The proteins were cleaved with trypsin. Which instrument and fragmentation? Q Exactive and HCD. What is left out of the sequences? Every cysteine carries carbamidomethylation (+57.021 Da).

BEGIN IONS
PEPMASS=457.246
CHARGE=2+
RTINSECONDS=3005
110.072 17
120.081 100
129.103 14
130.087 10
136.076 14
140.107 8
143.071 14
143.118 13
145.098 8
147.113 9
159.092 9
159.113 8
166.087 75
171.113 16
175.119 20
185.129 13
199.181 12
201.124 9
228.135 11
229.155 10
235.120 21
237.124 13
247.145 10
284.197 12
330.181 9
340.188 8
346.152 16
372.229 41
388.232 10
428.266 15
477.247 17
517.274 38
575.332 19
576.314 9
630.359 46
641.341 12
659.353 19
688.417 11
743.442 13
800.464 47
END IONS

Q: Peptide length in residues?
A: 8 residues.

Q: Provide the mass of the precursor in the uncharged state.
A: It is 912.477 Da, since (m/z − 1.00728) × 2 gives that value.

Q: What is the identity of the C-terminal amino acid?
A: Residue: phenylalanine (F).

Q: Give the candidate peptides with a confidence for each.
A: HPEIVTAF [very strong, 99%]

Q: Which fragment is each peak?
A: 120.081: Imm-F | 166.087: y1 | 235.120: b2 | 659.353: b6-18 | 110.072: Imm-H | 477.247: b4 | 346.152: b3-18 | 237.124: y2 | 330.181: b6-18^2+ | 576.314: b5 | 340.188: PEI internal